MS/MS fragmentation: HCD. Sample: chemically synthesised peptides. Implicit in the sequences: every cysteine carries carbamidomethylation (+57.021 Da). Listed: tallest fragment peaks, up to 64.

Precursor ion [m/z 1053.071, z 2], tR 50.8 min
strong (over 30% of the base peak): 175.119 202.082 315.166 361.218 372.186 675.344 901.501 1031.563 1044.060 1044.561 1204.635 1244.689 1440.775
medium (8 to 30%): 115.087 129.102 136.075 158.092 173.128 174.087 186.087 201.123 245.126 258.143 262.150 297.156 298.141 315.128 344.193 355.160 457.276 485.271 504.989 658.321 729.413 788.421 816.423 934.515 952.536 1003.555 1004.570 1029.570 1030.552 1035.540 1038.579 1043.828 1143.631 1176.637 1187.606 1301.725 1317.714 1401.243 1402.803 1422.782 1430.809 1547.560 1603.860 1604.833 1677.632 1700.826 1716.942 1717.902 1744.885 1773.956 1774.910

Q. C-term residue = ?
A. Residue: arginine (R).

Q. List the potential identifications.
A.
1) NSLGLYGRTIELLGQEVSR [99%]

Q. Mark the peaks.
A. 136.08 = imm. Y, 158.09 = y1-NH3, 173.13 = int(SL-CO), 174.09 = a2, 175.12 = y1, 186.09 = int(GQ), 201.12 = int(SL), 202.08 = b2, 245.13 = y2-NH3, 258.14 = int(SLG), 262.15 = y2, 297.16 = b3-H2O, 298.14 = b3-NH3, 315.13 = int(GQE), 315.17 = b3, 344.19 = y3-NH3, 355.16 = b4-NH3, 361.22 = y3, 372.19 = b4, 457.28 = a5, 485.27 = b5, 658.32 = y6-NH3, 675.34 = y6, 729.41 = y13(2+), 788.42 = y7, 901.50 = y8, 952.54 = y17(2+), 1030.55 = y9, 1031.56 = y9 13C, 1044.06 = p-H2O(2+), 1044.56 = p-NH3(2+), 1143.63 = y10, 1176.64 = a11, 1187.61 = b11-NH3, 1204.64 = b11, 1244.69 = y11, 1317.71 = b12, 1402.80 = a13, 1430.81 = b13, 1440.78 = y13-NH3, 1603.86 = y14-NH3, 1716.94 = y15-NH3, 1773.96 = y16-NH3

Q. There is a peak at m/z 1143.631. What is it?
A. The annotation at m/z 1143.631 is y10, which stands for the last 10 residues (IELLGQEVSR), charge 1+.

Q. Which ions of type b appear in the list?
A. b2, b3, b4, b5, b11, b12 and b13.